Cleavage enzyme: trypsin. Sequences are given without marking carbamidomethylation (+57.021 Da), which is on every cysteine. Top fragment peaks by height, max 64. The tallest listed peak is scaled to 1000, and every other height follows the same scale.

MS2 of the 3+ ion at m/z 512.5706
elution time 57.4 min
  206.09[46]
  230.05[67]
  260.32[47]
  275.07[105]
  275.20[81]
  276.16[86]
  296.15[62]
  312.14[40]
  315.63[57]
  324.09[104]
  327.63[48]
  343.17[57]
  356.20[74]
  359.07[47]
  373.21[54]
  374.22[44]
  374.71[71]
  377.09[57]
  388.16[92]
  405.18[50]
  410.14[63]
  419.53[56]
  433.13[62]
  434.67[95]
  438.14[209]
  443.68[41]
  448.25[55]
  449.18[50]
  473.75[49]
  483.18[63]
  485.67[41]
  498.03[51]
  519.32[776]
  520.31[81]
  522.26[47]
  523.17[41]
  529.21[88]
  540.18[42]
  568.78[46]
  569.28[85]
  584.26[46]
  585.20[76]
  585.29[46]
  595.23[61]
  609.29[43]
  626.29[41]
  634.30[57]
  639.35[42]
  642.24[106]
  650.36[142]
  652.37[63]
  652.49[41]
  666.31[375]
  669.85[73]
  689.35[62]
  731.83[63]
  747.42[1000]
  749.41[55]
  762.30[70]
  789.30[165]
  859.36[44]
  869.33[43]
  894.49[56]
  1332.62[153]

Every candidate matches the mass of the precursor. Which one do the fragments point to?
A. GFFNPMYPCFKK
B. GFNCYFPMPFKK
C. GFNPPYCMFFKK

Option B: GFNCYFPMPFKK. Series b and y, matched ions: 1 for A, 9 for B and 2 for C.

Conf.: very high, 99%
Explained peaks:
275.20,y2
374.22,y6^2
438.14,internal NCY
519.32,y4
585.20,internal FNCY
609.29,y9^2
642.24,b5
650.36,y5
666.31,y10^2
747.42,y6
789.30,b6
869.33,b7-NH3
894.49,y7